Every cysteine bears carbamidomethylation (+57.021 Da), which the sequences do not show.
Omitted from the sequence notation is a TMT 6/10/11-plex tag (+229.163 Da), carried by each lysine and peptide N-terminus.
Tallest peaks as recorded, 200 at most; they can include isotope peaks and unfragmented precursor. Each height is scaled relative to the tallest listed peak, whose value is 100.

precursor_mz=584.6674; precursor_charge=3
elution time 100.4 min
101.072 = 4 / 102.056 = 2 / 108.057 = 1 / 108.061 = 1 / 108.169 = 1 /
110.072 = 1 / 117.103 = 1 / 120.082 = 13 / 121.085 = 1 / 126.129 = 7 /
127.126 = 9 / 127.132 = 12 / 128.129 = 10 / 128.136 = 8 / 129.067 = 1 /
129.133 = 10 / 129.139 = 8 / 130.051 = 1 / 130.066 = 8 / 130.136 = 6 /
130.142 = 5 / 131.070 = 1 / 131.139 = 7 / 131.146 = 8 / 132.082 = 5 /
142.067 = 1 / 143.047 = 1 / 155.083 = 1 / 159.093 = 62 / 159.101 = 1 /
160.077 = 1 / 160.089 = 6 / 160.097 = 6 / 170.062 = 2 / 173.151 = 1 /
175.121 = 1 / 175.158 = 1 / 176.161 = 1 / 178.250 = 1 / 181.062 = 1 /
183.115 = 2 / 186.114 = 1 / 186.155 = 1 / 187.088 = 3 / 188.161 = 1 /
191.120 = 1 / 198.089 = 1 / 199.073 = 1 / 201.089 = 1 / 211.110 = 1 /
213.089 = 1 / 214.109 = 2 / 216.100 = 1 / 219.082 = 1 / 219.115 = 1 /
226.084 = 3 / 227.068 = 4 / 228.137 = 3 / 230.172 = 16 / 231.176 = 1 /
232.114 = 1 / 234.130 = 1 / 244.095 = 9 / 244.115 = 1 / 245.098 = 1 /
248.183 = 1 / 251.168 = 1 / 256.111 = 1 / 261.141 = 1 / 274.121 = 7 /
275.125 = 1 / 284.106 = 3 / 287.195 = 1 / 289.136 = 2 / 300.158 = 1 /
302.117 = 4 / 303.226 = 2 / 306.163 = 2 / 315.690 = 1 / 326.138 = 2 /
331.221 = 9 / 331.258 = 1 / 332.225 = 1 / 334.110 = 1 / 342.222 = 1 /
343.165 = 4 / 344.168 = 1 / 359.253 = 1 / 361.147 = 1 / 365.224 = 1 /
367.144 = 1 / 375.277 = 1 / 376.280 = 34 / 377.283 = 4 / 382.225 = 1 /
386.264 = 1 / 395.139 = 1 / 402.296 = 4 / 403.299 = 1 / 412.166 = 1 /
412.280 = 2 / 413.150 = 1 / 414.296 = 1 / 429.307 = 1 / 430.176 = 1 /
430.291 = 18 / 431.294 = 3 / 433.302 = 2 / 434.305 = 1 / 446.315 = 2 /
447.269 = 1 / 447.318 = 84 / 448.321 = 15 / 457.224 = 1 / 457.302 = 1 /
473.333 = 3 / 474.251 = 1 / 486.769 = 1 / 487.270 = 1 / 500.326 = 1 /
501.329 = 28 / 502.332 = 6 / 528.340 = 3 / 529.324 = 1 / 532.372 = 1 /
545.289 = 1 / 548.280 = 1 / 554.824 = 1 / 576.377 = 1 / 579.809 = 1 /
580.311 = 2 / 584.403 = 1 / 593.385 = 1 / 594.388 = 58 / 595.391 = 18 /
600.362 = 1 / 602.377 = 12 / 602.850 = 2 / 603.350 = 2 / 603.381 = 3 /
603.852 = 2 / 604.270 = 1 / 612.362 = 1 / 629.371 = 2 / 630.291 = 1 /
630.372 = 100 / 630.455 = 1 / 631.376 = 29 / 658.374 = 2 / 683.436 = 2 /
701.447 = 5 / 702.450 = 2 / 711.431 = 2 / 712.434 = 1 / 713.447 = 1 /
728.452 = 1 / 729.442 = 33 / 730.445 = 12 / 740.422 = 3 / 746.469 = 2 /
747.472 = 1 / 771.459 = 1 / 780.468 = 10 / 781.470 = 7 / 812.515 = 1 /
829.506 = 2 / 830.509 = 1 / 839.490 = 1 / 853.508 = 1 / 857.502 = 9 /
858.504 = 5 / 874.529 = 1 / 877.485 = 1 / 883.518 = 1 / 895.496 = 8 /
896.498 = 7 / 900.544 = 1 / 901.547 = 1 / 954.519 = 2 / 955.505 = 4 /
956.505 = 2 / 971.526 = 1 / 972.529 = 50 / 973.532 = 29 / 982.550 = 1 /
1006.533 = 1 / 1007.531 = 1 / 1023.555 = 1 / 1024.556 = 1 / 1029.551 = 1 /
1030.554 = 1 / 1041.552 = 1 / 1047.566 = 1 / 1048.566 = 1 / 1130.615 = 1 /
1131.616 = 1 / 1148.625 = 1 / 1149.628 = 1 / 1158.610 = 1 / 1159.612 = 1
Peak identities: 376.280 (y1 +K), 447.318 (y2 +A), 594.388 (y3 +F), 780.468 (y4 +W), 895.496 (y5 +D), 1023.555 (y6 +Q), 331.221 (b1 +T), 430.291 (b2 +V), 501.329 (b3 +A), 630.372 (b4 +E), 729.442 (b5 +V), 857.502 (b6 +Q), 972.529 (b7 +D), 1158.610 (b8 +W), 359.253 (y1-NH3), 429.307 (y2-H2O), 576.377 (y3-H2O), 382.225 (y4-NH3++), 877.485 (y5-H2O), 1006.533 (y6-NH3), 412.280 (b2-H2O), 612.362 (b4-H2O), 711.431 (b5-H2O), 839.490 (b6-H2O), 954.519 (b7-H2O), 955.505 (b7-NH3), 303.226 (a1), 402.296 (a2), 473.333 (a3), 602.377 (a4), 701.447 (a5), 829.506 (a6), 1130.615 (a8), 191.120 (FA-CO internal), 201.089 (AE internal), 216.100 (QD-CO internal), 219.115 (FA internal), 228.137 (VQ internal), 244.095 (QD internal), 274.121 (DW-CO internal), 300.158 (VAE internal), 302.117 (DW internal), 343.165 (VQD internal), 430.176 (QDW internal), 101.072 (immonium Q), 102.056 (immonium E), 120.082 (immonium F), 159.093 (immonium W), 230.172 (whole tag), 126.129 (reporter), 127.126 (reporter), 127.132 (reporter), 128.129 (reporter), 128.136 (reporter), 129.133 (reporter), 129.139 (reporter), 130.136 (reporter), 130.142 (reporter), 131.139 (reporter), 131.146 (reporter), 121.085 (immonium F isotope), 231.176 (whole tag isotope), 245.098 (QD internal isotope), 275.125 (DW-CO internal isotope), 332.225 (b1 isotope), 344.168 (VQD internal isotope), 377.283 (y1 isotope), 403.299 (a2 isotope), 431.294 (b2 isotope), 448.321 (y2 isotope), 502.332 (b3 isotope), 595.391 (y3 isotope), 603.381 (a4 isotope), 631.376 (b4 isotope), 702.450 (a5 isotope), 712.434 (b5-H2O isotope), 730.445 (b5 isotope), 781.470 (y4 isotope), 830.509 (a6 isotope), 858.504 (b6 isotope), 896.498 (y5 isotope), 956.505 (b7-NH3 isotope), 973.532 (b7 isotope), 1007.531 (y6-NH3 isotope), 1024.556 (y6 isotope), 1131.616 (a8 isotope), 1159.612 (b8 isotope)
Likeliest peptide: TVAEVQDWFAK - confident
Molecular formula: C76[13C]8H128N16[15N]2O22
Monoisotopic mass: 1750.9660 Da
Precursor error: +8.2 ppm
Protein match: Peptidoglycan-binding LysM (Dhaf_2242, B8FSR2)
Order taken from the database: none

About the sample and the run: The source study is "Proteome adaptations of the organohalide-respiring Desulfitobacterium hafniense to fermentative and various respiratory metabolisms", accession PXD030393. This one is from Desulfitobacterium hafniense DCB-2. Recorded for this sample: strain: DCB-2; material: cells; extract: OFF-Gel peptide fraction; fraction: 02. The digestion used trypsin. How were the spectra acquired? On Orbitrap Fusion Lumos, using HCD.